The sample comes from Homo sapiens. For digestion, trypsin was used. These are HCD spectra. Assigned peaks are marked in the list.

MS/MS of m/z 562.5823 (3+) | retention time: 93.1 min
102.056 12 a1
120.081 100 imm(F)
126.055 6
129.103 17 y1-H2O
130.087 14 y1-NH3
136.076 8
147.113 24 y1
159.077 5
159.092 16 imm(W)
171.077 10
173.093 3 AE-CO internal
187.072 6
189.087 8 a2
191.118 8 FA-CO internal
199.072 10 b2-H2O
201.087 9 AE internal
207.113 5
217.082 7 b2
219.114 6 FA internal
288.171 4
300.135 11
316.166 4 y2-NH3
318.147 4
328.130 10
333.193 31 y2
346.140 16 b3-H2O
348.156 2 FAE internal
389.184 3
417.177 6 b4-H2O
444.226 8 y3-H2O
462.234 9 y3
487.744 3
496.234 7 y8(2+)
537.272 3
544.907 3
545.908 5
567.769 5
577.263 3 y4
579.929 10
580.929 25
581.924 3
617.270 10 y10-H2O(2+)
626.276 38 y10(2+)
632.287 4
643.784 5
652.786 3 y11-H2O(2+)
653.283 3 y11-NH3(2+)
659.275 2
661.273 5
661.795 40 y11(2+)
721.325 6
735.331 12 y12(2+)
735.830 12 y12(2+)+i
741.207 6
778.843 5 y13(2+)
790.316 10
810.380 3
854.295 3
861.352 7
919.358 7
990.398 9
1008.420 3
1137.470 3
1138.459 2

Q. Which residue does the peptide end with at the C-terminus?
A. Lysine, symbol K.

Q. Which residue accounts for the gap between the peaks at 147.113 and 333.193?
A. Spacing 186.080 -> tryptophan (W), residue mass 186.079.

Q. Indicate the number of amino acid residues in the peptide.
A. Its length is 14 residues.

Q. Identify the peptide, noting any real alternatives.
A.
1. ESFAEMNRGSN[Deamidated]EWK (very strong, 98%)